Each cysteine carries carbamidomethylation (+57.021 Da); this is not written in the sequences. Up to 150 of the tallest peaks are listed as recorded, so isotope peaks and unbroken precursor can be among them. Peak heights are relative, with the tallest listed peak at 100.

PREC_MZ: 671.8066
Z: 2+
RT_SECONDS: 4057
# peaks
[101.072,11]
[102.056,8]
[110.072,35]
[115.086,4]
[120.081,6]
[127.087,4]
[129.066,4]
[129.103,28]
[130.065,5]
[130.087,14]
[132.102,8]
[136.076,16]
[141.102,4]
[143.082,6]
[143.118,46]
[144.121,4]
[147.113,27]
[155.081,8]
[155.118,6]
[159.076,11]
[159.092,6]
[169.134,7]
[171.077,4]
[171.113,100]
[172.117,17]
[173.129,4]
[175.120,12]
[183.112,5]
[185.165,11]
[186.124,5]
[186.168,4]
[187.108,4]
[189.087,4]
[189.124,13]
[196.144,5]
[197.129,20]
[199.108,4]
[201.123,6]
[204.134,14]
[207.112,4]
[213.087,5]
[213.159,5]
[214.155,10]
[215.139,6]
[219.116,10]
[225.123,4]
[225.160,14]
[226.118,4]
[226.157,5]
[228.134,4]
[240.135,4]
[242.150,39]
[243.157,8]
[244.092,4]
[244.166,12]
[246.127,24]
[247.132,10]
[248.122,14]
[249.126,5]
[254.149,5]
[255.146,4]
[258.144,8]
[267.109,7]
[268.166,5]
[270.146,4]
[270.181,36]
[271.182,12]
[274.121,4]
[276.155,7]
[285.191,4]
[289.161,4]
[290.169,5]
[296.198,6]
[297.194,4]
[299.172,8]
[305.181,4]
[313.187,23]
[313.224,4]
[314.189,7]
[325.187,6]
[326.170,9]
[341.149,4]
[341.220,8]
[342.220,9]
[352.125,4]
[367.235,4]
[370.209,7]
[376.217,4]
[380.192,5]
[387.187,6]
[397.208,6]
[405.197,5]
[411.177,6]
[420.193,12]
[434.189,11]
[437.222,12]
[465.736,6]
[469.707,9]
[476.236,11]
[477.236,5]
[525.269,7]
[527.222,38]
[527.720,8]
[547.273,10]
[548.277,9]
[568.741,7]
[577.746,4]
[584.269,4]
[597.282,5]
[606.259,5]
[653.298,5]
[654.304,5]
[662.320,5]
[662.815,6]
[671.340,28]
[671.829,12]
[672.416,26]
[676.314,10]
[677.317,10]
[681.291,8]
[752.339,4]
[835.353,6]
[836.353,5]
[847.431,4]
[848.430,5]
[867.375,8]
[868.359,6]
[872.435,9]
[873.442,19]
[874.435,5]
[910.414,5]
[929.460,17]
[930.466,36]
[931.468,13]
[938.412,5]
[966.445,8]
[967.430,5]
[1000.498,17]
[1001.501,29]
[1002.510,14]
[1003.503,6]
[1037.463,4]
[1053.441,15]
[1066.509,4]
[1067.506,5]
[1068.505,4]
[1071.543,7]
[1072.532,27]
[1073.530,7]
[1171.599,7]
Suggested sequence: HEREEWADTGL
Confidence: 0.99
Elemental formula: C57H83N17O21; Calculated monoisotopic mass: 1341.5949 Da; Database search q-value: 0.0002; From protein: Integrin alpha ina-1 (ina-1, Q03600); Residues: 1129-1139; Residues the ladder does not order: H1-E2, R3-E5
Fragment annotation: 132.102 is y1 +L; 189.124 is y2 +G; 290.169 is y3 +T; 405.197 is y4 +D; 476.236 is y5 +A; 662.320 is y6 +W; 267.109 is b2 +HE; 681.291 is b5 +REE; 341.149 is b5^2+; 867.375 is b6 +W; 434.189 is b6^2+; 938.412 is b7 +A; 469.707 is b7^2+; 1053.441 is b8 +D; 527.222 is b8^2+; 577.746 is b9^2+ +T; 606.259 is b10^2+ +G; 171.113 is y2-H2O; 387.187 is y4-H2O; 568.741 is b9-H2O^2+; 653.298 is a5; 910.414 is a7; 102.056 is imm E; 110.072 is imm H; 159.092 is imm W; 172.117 is y2-H2O isotope; 477.236 is y5 isotope; 527.720 is b8^2+ isotope

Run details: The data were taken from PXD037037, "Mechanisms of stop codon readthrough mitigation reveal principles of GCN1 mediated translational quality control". Organisms in this study: Caenorhabditis elegans and Homo sapiens. The enzyme used for digestion was trypsin. Instrument: Q Exactive HF, HCD.